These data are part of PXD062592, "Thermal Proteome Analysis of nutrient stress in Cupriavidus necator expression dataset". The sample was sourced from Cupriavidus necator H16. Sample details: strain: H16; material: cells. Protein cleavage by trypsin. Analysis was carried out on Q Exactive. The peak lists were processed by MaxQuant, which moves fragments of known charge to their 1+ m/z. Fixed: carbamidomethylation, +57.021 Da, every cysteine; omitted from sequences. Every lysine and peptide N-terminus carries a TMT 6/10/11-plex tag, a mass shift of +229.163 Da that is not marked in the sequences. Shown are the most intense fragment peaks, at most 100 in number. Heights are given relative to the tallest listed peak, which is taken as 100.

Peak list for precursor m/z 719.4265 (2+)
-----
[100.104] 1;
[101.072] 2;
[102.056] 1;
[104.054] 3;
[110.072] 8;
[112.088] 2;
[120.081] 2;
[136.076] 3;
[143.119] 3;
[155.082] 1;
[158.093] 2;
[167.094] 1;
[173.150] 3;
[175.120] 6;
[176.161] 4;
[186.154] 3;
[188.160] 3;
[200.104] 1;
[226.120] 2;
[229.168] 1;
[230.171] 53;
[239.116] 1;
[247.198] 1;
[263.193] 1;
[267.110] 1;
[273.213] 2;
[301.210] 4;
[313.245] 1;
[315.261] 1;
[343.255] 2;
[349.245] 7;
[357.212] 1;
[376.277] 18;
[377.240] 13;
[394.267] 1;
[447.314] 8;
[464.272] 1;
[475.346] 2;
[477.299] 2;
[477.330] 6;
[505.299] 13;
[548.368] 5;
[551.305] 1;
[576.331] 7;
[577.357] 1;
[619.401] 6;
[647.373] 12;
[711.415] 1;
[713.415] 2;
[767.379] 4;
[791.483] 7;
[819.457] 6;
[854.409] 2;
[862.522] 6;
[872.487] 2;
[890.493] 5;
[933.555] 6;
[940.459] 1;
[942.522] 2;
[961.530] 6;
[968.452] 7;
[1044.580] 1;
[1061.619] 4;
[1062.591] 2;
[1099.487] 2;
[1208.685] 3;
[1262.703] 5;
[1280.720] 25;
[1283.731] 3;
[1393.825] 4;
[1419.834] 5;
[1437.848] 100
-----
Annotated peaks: 101.072 (Imm-Q) | 120.081 (Imm-F) | 230.171 (whole tag) | 349.245 (a1) | 376.277 (y1) | 377.240 (b1) | 477.299 (a2) | 477.330 (y2) | 505.299 (b2) | 548.368 (y3) | 576.331 (b3) | 619.401 (y4) | 647.373 (b4) | 791.483 (y6) | 819.457 (b6) | 862.522 (y7) | 872.487 (b7-H2O) | 890.493 (b7) | 933.555 (y8) | 961.530 (b8) | 1044.580 (b9-H2O) | 1061.619 (y9) | 1062.591 (b9) | 1437.848 (parent)
Suggested sequence: FQAAATAATK 0.99
PTMs: only the fixed ones | Calculated monoisotopic mass: 1436.8393 Da | Mass error: -0.6 ppm | Explained intensity: 67% | Bond coverage: 8 of 9 | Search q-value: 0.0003 | Taxon: Cupriavidus necator | Precursor neutral mass: 1436.838 Da | Cleavage: one end was not made by the enzyme | Residues the ladder does not order: A5-T6